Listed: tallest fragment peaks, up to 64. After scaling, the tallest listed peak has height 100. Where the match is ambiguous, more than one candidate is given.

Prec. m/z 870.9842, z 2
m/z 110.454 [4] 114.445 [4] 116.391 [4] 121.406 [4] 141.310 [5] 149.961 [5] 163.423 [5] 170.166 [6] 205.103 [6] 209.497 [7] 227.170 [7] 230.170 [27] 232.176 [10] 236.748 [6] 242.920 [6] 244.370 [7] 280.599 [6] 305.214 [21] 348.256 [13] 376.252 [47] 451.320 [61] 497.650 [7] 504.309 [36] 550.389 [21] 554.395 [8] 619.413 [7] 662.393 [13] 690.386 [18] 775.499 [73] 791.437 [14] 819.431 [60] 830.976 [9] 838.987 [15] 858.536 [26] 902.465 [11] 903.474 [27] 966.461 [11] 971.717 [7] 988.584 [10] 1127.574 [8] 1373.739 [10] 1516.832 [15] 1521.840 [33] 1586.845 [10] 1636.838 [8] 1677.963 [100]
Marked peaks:
451.320  y1
550.389  y2
775.499  y4
376.252  b1
504.309  b2
690.386  b3
819.431  b4
966.461  b5
858.536  y5-CH4SO
902.465  b5-CH4SO
1127.574  b7-CH4SO
348.256  a1
662.393  a3
791.437  a4
838.987  prec-CH4SO++
305.214  tag ion
Peptide matches:
1. (tmtpro)-AQWEM(ox)PQVK(tmtpro) (99%)
Modified residues: a TMTpro tag on the N-terminus, oxidation on M5 and a TMTpro tag on K9
Formula: C66[13C]14H127N15[15N]4O21S
Precursor error: +0.7 ppm
Matched intensity: 55%
Cleavages seen: 7 of 8
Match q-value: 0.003
From protein: Ryanodine receptor 1 (Ryr1, E9PZQ0)
Location: 4206-4214
Protein's organism: Mus musculus
Observed mass: 1739.954 Da
Residues whose order the peaks leave open: P6-Q7

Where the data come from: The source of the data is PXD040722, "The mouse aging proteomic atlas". The sample material stems from Mus musculus. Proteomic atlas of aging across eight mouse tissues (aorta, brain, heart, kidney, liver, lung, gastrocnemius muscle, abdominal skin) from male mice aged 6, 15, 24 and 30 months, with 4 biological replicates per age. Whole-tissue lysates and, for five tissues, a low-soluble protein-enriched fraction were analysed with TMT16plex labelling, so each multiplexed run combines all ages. Recorded for this sample: strain: C57BL/6J; genotype: wild type; mixed in run: ages 6, 15, 24 and 30 months. Digestion protease: trypsin. The instrument was Orbitrap Fusion Lumos.